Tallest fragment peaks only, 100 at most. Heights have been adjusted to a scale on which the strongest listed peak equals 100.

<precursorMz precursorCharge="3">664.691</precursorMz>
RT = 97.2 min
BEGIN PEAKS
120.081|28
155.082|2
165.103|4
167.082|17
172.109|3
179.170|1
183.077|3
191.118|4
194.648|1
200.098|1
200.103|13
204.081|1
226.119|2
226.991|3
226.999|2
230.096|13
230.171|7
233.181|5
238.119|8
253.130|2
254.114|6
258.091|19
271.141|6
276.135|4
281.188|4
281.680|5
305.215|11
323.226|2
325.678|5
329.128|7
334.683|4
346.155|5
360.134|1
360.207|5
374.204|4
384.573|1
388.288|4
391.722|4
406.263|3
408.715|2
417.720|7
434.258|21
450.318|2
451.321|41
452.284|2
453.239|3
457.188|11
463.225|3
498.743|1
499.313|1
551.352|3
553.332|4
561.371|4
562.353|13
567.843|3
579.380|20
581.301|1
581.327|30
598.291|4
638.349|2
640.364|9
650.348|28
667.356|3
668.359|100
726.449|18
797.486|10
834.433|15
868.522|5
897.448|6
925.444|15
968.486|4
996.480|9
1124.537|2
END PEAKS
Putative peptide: (+304.21)-EFSPC(+57.02)AQAAFQK(+304.21)
Confidence: almost certain
Mods: a TMTpro tag on the N-terminus, carbamidomethylation on C5 and a TMTpro tag on K12; Calculated mass: 1991.0432 Da; Explained intensity: 74%; Bond coverage: 10 of 11; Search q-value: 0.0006; Protein: Globin a4 (Hbb, A6I7B6); Location: 122-133; Species: Rattus norvegicus; Measured neutral mass: 1991.051 Da
Fragment annotation:
b3	668.36
y1	451.32
b2	581.33
immonium F	120.08
b3-H2O	650.35
b1	434.26
y2	579.38
int PC(+57.02)	258.09
y3	726.45
b5	925.44
y2-NH3	562.35
int PC(+57.02)-CO	230.10
int AQ	200.10
int PC(+57.02)AQ	457.19
tag ion	305.22
y4	797.49
b6	996.48
a3	640.36
int PC(+57.02)A	329.13
int AQA	271.14
a5	897.45
y5	868.52
y2-NH3++	281.68
a2	553.33
y2-H2O	561.37
a6	968.49
int FQ	276.14
int AQ-CO	172.11
a1	406.26
b7	1124.54
int C(+57.02)AQ	360.13

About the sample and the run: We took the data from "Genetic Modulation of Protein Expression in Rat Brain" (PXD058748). Material from Rattus norvegicus was analysed. Sample details: material: whole brain. Protease for the digest: trypsin. The mass spectrometer used was Orbitrap Fusion, with HCD as the fragmentation method.